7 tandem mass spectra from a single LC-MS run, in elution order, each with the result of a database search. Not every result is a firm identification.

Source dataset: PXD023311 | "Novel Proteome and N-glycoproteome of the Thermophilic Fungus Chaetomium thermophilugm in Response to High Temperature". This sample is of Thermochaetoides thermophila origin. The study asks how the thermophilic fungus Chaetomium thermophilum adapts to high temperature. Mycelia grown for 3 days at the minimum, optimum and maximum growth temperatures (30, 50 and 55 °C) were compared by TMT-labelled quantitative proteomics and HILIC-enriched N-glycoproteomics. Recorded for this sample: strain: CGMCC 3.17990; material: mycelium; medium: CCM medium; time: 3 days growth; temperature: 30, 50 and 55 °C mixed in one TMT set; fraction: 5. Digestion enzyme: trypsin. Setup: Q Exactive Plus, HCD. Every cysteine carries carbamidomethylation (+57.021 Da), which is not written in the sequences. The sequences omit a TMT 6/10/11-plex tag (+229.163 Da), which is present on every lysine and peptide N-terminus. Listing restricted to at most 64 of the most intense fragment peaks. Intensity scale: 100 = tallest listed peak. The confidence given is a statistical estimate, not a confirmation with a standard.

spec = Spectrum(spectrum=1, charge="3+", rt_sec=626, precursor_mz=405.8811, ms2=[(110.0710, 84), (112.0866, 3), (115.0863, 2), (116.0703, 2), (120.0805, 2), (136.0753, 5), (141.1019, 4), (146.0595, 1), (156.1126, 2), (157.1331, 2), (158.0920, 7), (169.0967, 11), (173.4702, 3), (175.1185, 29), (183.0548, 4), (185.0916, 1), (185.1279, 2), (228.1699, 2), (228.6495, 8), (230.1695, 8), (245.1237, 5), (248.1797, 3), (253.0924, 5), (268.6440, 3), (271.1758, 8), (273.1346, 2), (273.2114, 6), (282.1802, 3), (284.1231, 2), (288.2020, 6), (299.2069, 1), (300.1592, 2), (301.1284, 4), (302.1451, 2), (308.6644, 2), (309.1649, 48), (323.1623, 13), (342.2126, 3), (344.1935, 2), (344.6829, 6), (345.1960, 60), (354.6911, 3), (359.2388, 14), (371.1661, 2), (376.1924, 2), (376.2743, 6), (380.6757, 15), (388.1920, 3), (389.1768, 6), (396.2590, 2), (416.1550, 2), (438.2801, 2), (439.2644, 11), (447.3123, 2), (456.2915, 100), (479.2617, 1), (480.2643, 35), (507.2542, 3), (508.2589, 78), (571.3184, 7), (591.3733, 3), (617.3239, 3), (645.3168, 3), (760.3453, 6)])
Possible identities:
1) DYHDPALR - 0.99
Modifications: only the fixed ones
Backbone bonds with an ion: 7 of 7
Organism: Chaetomium thermophilum
Ion assignments: 110.07 (immonium H), 112.09 (immonium R-17), 136.08 (immonium Y), 141.10 (internal PA-28), 157.13 (internal AL-28), 158.09 (y1-17), 169.10 (internal PA), 175.12 (y1), 185.13 (internal AL), 228.65 (y4^2+), 230.17 (cleaved tag), 253.09 (internal HD), 271.18 (y2-17), 273.13 (internal YH-28), 282.18 (internal PAL), 284.12 (internal DPA), 288.20 (y2), 301.13 (internal YH), 323.16 (b3^2+), 342.21 (y3-17), 345.20 (b1), 354.69 (y6^2+), 359.24 (y3), 380.68 (b4^2+), 416.16 (internal YHD), 438.28 (y4-18), 439.26 (y4-17), 456.29 (y4), 480.26 (a2), 508.26 (b2), 571.32 (y5), 617.32 (a3), 645.32 (b3), 760.35 (b4)

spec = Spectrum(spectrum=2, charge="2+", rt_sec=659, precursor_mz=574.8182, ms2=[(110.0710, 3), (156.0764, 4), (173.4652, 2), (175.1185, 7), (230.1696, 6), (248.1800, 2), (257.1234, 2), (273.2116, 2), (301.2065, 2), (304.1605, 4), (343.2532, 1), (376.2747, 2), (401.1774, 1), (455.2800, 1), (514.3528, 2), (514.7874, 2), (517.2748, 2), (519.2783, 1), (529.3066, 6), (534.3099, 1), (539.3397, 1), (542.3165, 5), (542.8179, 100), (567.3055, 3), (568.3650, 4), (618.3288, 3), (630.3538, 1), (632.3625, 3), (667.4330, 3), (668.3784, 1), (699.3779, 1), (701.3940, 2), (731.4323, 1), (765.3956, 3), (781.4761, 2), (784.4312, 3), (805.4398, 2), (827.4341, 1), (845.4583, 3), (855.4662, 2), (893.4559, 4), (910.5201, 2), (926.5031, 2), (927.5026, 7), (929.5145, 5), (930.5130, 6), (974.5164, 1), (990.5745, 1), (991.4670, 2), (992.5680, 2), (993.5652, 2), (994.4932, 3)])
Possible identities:
1) AM(+15.99)AIVNER - 0.90
Modifications: oxidation on M2
Backbone bonds with an ion: 7 of 7
Organism: Chaetomium thermophilum
Ion assignments: 175.12 (y1), 230.17 (cleaved tag), 273.21 (a1), 301.21 (b1), 304.16 (y2), 401.18 (y3-17), 455.28 (b3-64), 517.27 (y4), 519.28 (b3), 542.82 (p-64^2+), 568.37 (b4-64), 630.35 (y5), 632.36 (b4), 667.43 (b5-64), 701.39 (y6), 731.43 (b5), 781.48 (b6-64), 784.43 (y7-64), 910.52 (b7-64), 974.52 (b7)

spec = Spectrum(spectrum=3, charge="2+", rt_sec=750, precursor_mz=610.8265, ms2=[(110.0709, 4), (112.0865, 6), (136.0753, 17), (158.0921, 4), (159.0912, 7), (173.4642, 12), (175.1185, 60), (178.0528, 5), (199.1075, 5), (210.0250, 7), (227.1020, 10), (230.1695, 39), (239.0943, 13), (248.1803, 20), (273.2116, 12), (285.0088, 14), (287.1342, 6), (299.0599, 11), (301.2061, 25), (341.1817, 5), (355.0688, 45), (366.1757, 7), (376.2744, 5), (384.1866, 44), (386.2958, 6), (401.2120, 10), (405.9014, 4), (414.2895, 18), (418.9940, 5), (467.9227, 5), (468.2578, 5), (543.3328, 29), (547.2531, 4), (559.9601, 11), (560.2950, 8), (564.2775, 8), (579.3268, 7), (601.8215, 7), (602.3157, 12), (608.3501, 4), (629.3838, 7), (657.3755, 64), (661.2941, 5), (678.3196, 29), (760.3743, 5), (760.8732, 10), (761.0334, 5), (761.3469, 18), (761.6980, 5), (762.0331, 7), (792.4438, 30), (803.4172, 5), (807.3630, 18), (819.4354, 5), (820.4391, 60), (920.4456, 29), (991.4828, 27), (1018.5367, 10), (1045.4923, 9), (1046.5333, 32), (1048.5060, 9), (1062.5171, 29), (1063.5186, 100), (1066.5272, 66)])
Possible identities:
1) AIENYPER - 0.99
Modifications: only the fixed ones
Backbone bonds with an ion: 6 of 7
Organism: Chaetomium thermophilum
Ion assignments: 112.09 (immonium R-17), 136.08 (immonium Y), 158.09 (y1-17), 175.12 (y1), 199.11 (internal PE-28), 227.10 (internal PE), 230.17 (cleaved tag), 273.21 (a1), 287.13 (y2-17), 301.21 (b1), 384.19 (y3-17), 386.30 (a2), 401.21 (y3), 414.29 (b2), 543.33 (b3), 547.25 (y4-17), 564.28 (y4), 601.82 (p-18^2+), 602.32 (p-17^2+), 629.38 (a4), 657.38 (b4), 661.29 (y5-17), 678.32 (y5), 792.44 (a5), 803.42 (b5-17), 807.36 (y6), 820.44 (b5), 920.45 (y7), 1018.54 (a7), 1046.53 (b7)

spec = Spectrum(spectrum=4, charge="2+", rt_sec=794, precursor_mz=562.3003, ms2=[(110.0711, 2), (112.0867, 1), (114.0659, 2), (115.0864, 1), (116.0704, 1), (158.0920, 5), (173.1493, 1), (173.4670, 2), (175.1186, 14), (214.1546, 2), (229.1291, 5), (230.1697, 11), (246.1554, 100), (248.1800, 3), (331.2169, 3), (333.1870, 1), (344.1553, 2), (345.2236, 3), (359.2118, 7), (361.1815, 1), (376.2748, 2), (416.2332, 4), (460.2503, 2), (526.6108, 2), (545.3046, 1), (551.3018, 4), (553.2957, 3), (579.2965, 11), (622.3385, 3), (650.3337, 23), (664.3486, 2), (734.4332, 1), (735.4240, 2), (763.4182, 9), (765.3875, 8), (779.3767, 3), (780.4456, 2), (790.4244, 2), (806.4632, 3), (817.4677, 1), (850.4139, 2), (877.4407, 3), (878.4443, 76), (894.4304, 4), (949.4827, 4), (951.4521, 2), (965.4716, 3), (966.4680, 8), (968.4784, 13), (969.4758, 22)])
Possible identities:
1) YGVDDAVR - 0.50
2) FATDDAVR - 0.40
Ion assignments, taking the likeliest candidate: 112.09 (immonium R-17), 158.09 (y1-17), 175.12 (y1), 230.17 (cleaved tag), 345.22 (y3), 460.25 (y4), 553.30 (p-18^2+), 664.35 (b4), 779.38 (b5), 850.41 (b6), 949.48 (b7)

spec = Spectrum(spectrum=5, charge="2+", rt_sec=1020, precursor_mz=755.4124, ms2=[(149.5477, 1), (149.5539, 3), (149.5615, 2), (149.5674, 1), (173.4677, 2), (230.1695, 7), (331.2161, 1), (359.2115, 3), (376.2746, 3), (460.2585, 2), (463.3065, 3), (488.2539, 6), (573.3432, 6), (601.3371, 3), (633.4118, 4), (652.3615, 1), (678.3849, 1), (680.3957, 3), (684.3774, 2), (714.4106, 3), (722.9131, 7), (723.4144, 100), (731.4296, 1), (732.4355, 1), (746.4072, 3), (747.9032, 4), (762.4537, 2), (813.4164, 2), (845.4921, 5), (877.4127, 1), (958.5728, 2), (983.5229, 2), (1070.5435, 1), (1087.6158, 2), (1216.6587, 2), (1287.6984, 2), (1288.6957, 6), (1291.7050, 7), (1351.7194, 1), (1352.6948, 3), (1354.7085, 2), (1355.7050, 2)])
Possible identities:
1) EEIM(+15.99)EGLSK - 0.99
Modifications: oxidation on M4
Backbone bonds with an ion: 7 of 8
Organism: Chaetomium thermophilum
Ion assignments: 230.17 (cleaved tag), 331.22 (a1), 359.21 (b1), 376.27 (y1), 460.26 (a2), 463.31 (y2), 488.25 (b2), 573.34 (a3), 601.34 (b3), 633.41 (y4), 684.38 (b4-64), 723.41 (p-64^2+), 746.41 (p-18^2+), 762.45 (y5), 813.42 (b5-64), 845.49 (y6-64), 877.41 (b5), 958.57 (y7-64), 983.52 (b7-64), 1087.62 (y8-64)

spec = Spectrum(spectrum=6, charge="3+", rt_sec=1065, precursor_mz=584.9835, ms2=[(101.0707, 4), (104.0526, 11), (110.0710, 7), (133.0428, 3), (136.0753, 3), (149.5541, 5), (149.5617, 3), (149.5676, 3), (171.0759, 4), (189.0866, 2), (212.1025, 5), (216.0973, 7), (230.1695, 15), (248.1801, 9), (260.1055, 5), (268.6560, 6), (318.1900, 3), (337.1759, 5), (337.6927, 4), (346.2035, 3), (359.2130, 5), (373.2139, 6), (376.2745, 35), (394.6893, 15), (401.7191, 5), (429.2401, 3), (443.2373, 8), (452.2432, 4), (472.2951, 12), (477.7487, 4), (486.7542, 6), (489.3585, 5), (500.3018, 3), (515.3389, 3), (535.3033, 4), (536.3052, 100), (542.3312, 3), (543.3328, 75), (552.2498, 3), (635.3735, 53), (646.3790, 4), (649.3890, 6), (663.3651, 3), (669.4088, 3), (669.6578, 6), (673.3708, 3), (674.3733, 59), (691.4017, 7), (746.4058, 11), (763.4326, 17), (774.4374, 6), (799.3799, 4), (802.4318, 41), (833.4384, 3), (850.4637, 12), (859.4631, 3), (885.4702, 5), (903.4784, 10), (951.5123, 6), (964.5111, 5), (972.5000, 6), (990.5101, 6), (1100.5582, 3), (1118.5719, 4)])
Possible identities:
1) ELAMQTSQVCK - 0.99
Modifications: only the fixed ones
Backbone bonds with an ion: 10 of 10
Organism: Chaetomium thermophilum
Ion assignments: 101.07 (immonium Q), 104.05 (immonium M), 133.04 (immonium C(cam)), 171.08 (internal TS-18), 189.09 (internal TS), 216.10 (internal SQ), 230.17 (cleaved tag), 260.11 (internal MQ), 268.66 (y2^2+), 318.19 (y3^2+), 359.21 (b1), 376.27 (y1), 472.30 (b2), 515.34 (a3), 536.31 (y2), 543.33 (b3), 635.37 (y3), 646.38 (a4), 674.37 (b4), 746.41 (y4-17), 763.43 (y4), 774.44 (a5), 802.43 (b5), 833.44 (y5-17), 850.46 (y5), 885.47 (b6-18), 903.48 (b6), 951.51 (y6), 972.50 (b7-18), 990.51 (b7), 1100.56 (b8-18), 1118.57 (b8)

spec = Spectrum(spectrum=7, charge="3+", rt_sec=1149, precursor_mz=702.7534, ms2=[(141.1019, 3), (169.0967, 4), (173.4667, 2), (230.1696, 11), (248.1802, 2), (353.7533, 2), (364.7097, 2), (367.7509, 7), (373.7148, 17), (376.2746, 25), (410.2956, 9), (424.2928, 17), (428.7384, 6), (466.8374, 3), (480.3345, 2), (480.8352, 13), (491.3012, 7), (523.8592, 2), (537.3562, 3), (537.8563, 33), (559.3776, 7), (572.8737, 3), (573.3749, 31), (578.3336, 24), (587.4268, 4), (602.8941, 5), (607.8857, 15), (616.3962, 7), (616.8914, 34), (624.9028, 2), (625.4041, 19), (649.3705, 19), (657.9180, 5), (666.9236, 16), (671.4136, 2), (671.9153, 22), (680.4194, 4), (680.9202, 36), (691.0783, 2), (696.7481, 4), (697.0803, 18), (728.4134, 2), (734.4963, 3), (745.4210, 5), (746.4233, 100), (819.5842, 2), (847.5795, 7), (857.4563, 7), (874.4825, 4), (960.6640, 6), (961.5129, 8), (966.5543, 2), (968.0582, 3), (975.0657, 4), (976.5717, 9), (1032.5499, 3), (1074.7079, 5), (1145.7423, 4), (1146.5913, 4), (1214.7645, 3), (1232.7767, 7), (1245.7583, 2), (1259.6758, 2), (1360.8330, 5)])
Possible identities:
1) KFIINASQPASDK - 0.99
Modifications: only the fixed ones
Backbone bonds with an ion: 12 of 12
Organism: Chaetomium thermophilum
Ion assignments: 141.10 (internal PA-28), 169.10 (internal PA), 230.17 (cleaved tag), 364.71 (y5-18^2+), 367.75 (b2^2+), 373.71 (y5^2+), 376.27 (y1), 424.29 (b3^2+), 428.74 (y6-18^2+), 480.84 (b4^2+), 491.30 (y2), 537.86 (b5^2+), 573.37 (b6^2+), 578.33 (y3), 587.43 (b1), 607.89 (b7-18^2+), 616.89 (b7^2+), 649.37 (y4), 671.92 (b8-18^2+), 680.92 (b8^2+), 696.75 (p-18^3+), 697.08 (p-17^3+), 728.41 (y5-18), 734.50 (b2), 746.42 (y5), 819.58 (a3), 847.58 (b3), 857.46 (y6-17), 874.48 (y6), 960.66 (b4), 961.51 (y7), 1032.55 (y8), 1074.71 (b5), 1145.74 (b6), 1146.59 (y9), 1214.76 (b7-18), 1232.78 (b7), 1259.68 (y10), 1360.83 (b8)